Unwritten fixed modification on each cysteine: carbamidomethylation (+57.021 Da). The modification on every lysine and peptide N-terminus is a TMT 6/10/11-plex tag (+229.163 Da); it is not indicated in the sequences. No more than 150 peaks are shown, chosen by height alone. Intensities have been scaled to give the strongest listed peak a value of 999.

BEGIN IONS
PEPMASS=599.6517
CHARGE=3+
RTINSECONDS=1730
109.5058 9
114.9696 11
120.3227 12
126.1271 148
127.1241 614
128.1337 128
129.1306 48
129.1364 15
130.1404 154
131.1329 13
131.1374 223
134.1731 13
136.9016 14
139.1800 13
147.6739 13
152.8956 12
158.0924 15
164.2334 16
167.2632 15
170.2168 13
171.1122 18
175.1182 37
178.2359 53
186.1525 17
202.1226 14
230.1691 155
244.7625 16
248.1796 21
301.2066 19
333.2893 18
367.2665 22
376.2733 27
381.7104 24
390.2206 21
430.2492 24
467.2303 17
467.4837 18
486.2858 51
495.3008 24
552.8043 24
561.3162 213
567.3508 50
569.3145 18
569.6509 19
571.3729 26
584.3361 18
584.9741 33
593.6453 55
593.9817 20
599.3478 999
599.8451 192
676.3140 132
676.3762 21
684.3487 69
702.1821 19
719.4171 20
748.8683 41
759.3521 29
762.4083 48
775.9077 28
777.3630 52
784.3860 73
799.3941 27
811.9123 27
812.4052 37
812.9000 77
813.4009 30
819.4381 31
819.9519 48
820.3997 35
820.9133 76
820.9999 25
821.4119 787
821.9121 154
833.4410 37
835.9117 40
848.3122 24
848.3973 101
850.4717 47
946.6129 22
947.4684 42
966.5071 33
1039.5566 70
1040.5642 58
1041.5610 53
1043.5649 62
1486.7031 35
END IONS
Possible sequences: {"AEMDTAVASCKR": 0.99}
Modifications: only the fixed ones; Molecular formula: C68[13C]8H131N19[15N]2O24S2; Error: +0.4 ppm; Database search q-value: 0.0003; Order not fixed by the main ion series: M3-D4, S9-K11
Labelled peaks: [(126.1271, "reporter"), (127.1241, "reporter"), (128.1337, "reporter"), (129.1306, "reporter"), (129.1364, "reporter"), (130.1404, "reporter"), (131.1329, "reporter"), (131.1374, "reporter"), (158.0924, "y(1)-NH3"), (175.1182, "y(1)"), (230.1691, "cleaved tag"), (301.2066, "b(1)"), (381.7104, "y(4)-NH3²⁺"), (390.2206, "y(4)²⁺"), (430.2492, "b(2)"), (552.8043, "y(8)-NH3²⁺"), (561.3162, "y(8)²⁺"), (593.6453, "precursor-H2O³⁺"), (593.9817, "precursor-H2O³⁺ M+1"), (676.3140, "b(4)"), (684.3487, "y(10)²⁺"), (748.8683, "y(11)²⁺"), (759.3521, "b(5)-H2O"), (762.4083, "y(4)-NH3"), (777.3630, "b(5)"), (811.9123, "b(11)²⁺"), (820.3997, "a(6)"), (833.4410, "y(5)-NH3"), (848.3973, "b(6)"), (850.4717, "y(5)"), (947.4684, "b(7)")]

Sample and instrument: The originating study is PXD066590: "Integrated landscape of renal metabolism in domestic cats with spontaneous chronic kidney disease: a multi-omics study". The biological source of the sample is Felis catus. Experimental condition: material: kidney cortex. For digestion, trypsin was used. The experiment used Orbitrap Fusion Lumos as its mass spectrometer.